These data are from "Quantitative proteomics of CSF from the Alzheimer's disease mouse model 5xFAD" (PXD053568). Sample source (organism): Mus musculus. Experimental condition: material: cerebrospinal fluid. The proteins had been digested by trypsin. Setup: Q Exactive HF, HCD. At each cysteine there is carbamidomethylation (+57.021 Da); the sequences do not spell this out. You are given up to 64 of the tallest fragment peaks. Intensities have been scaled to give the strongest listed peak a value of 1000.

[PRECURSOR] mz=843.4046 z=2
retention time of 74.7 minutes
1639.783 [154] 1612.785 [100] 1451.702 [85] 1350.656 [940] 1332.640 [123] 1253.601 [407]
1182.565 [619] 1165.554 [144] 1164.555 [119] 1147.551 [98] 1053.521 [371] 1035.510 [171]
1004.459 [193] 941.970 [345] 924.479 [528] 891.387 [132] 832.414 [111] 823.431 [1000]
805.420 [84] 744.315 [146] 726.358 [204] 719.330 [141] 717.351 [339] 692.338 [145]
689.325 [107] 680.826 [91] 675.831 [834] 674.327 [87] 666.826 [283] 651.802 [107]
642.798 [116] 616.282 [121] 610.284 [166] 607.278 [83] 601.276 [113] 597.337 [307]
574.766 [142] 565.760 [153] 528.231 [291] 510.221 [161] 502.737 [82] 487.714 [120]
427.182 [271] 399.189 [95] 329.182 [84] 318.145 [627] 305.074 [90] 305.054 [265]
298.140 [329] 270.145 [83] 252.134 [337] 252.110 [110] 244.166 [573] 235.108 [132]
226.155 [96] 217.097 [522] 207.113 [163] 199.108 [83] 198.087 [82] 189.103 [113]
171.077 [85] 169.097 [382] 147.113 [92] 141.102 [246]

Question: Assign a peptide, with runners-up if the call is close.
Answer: FSTPAEETPEHLGSAL
P(correct): 0.99

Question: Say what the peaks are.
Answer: 823.431 y8, 1350.656 y13, 675.831 y13 2+, 318.145 b3-H2O, 1182.565 y11, 924.479 y9, 217.097 b2-H2O, 1253.601 y12, 169.097 internal-PA, 1053.521 y10, 717.351 y14-H2O 2+, 252.134 internal-TPA-H2O, 298.140 internal-PAE, 597.337 y6, 528.231 internal-PAEET, 666.826 y13-H2O 2+, 427.182 internal-PAEE, 141.102 internal-PA-CO, 726.358 y14 2+, 1035.510 y10-H2O, 207.113 a2, 744.315 b7-H2O, 1165.554 y11-H2O iso1, 235.108 b2, 1332.640 y13-H2O, 1164.555 y11-H2O, 399.189 internal-TPAE, 1451.702 y14, 329.182 y4-H2O, 805.420 y8-H2O, 270.145 internal-TPA, 199.108 internal-TP